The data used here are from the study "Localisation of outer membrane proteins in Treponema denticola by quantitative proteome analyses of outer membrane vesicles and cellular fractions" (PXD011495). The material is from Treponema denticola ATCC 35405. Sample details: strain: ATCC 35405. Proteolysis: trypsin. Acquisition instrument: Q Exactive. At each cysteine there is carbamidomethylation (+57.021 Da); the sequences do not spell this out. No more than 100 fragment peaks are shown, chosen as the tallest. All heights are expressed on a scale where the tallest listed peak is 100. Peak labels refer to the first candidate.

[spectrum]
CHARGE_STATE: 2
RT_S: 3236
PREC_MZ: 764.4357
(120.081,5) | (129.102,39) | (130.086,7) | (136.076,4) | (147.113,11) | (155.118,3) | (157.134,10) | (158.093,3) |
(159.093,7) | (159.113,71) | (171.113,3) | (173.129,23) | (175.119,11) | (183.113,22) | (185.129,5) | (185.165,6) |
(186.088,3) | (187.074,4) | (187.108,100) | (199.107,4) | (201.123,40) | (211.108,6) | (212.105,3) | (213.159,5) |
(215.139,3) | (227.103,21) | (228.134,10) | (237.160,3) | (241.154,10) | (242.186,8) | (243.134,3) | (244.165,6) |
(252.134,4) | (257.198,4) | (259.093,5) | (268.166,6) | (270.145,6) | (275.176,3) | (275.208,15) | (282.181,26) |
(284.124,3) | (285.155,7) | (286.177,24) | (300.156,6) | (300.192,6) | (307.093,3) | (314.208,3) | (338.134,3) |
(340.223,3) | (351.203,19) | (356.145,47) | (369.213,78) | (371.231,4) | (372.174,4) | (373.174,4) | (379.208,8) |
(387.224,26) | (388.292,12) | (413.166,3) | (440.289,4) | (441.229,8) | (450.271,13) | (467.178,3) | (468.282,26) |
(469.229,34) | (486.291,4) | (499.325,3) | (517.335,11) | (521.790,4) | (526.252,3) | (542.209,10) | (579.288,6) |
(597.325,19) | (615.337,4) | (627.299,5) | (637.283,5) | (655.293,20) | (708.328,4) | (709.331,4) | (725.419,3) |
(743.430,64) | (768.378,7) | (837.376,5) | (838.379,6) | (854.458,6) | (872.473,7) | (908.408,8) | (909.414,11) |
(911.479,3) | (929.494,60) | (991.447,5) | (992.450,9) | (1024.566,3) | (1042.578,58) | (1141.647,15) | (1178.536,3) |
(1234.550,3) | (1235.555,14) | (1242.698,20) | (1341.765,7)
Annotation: y1-H2O 129.10; y1-NH3 130.09; y1 147.11; a2 159.11; IG internal 171.11; VT-CO internal 173.13; VT-H2O internal 183.11; VI-CO internal 185.17; b2 187.11; EP-CO internal 199.11; VT internal 201.12; VI internal 213.16; EL-CO internal 215.14; EP internal 227.10; LK internal 242.19; EL internal 243.13; y2-H2O 257.20; EE internal 259.09; b3-H2O 268.17; y2 275.21; VVT-H2O internal 282.18; GEP internal 284.12; b3 286.18; IGE internal 300.16; VVT internal 300.19; TVI internal 314.21; EPE-H2O internal 338.13; EPE internal 356.15; b4-H2O 369.21; ELK internal 371.23; EEL internal 372.17; b4 387.22; y3 388.29; GEPE internal 413.17; b5-H2O 468.28; PEEL internal 469.23; b5 486.29; y4-H2O 499.33; y4 517.34; y9^2 521.79; PEELK internal 597.33; y6-H2O 725.42; y6 743.43; y7-H2O 854.46; y7 872.47; y8-H2O 911.48; y8 929.49; y9-H2O 1024.57; y9 1042.58; y10 1141.65; y11 1242.70; y12 1341.77
Leading candidate: SVVTVIGEPEELKK
Assignment confidence: 99%
PTMs: none | Intensity explained: 76% | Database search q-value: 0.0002 | Observed mass: 1526.857 Da | Residues the ladder does not order: S1-V2, P9-E10